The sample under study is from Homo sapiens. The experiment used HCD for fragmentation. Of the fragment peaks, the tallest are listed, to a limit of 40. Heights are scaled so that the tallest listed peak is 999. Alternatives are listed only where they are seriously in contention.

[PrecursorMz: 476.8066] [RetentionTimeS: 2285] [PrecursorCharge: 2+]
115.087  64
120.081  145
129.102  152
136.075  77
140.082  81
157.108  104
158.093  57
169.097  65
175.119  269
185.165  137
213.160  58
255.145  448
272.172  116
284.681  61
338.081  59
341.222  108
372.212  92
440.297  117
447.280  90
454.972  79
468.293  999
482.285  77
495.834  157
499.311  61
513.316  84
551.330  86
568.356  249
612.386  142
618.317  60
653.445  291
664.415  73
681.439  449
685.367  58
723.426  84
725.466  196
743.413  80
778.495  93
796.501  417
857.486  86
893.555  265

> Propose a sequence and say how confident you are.
RALVQLPR [very high]

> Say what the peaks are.
157.11 (y1-H2O), 158.09 (y1-NH3), 175.12 (y1), 185.17 (int LV-CO), 213.16 (int LV), 255.15 (y2-NH3), 272.17 (y2), 284.68 (b5(2+)), 341.22 (b6(2+)), 440.30 (b4), 468.29 (p-NH3(2+)), 513.32 (y4), 551.33 (b5-NH3), 568.36 (b5), 612.39 (y5), 653.45 (a6), 664.42 (b6-NH3), 681.44 (b6), 725.47 (y6), 778.50 (b7), 796.50 (y7)